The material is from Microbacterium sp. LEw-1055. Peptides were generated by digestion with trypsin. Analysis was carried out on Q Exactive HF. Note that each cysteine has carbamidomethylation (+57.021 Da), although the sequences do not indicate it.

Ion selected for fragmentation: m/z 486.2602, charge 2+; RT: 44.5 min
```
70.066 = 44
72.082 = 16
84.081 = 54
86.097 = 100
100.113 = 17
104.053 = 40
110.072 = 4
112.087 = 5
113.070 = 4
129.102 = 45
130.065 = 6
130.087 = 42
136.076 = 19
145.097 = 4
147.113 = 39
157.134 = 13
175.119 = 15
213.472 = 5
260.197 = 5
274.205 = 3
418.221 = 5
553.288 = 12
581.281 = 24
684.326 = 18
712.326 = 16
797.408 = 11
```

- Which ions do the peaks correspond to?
  Imm-K-NH3 84.081
Imm-L/I 86.097
Imm-M 104.053
Imm-R-NH3 112.087
y1-H2O+ 129.102
y1-NH3+ 130.087
Imm-Y 136.076
y1+ 147.113
y2+ 260.197
b4+ 418.221
a5+ 553.288
b5+ 581.281
a6+ 684.326
b6+ 712.326

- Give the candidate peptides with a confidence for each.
  RGFGYMLK
Match confidence: very strong

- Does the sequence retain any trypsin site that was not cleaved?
  1 altogether: after R1.